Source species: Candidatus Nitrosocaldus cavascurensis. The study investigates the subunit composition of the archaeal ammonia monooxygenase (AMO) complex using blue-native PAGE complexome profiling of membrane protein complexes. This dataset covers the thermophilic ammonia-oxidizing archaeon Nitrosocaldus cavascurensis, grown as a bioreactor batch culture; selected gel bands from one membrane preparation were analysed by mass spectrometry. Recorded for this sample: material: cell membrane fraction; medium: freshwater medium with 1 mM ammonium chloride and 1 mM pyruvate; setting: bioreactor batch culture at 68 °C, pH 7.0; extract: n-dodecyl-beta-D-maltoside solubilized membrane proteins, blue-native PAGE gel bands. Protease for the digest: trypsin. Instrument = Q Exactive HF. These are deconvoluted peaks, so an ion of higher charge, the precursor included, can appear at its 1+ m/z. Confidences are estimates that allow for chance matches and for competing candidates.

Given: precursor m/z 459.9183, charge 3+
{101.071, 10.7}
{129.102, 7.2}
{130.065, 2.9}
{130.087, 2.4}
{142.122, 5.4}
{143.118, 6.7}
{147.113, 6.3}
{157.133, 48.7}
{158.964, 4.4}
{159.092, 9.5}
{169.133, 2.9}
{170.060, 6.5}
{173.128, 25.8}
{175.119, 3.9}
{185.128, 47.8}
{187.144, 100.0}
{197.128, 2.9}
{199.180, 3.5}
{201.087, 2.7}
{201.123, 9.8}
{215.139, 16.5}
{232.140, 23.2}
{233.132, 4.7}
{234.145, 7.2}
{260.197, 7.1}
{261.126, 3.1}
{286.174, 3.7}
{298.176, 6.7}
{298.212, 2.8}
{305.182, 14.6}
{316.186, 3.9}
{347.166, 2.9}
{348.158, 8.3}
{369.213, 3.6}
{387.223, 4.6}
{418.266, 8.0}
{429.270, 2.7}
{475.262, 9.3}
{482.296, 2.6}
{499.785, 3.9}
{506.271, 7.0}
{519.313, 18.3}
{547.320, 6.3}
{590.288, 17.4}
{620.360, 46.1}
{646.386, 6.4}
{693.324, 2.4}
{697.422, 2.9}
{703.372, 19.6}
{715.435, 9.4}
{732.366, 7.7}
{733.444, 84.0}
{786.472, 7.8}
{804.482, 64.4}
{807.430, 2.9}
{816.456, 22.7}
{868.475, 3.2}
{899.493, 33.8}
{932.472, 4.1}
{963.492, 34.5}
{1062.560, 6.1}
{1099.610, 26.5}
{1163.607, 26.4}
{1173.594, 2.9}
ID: TITVM(+15.99)LLDKDGR
Match confidence: confident
Elemental formula: C58H104N16O20S; Error: -0.2 ppm; Explained intensity: 40%; Bonds covered: 10 of 11; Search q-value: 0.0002; Protein's organism: Candidatus Nitrosocaldus; Measured neutral mass: 1376.733 Da; Stretches of unproven order: T1-I2
Fragment matches: 175.119: y1, 187.144: a2, 197.128: b2-H2O, 215.139: b2, 232.140: y2, 298.176: b3-H2O, 316.186: b3, 347.166: y3, 348.158: int(TVM(+15.99)), 475.262: y4, 590.288: y5, 703.372: y6, 816.456: y7, 899.493: y8-CH4SO, 963.492: y8, 1062.560: y9, 1099.610: y10-CH4SO, 1163.607: y10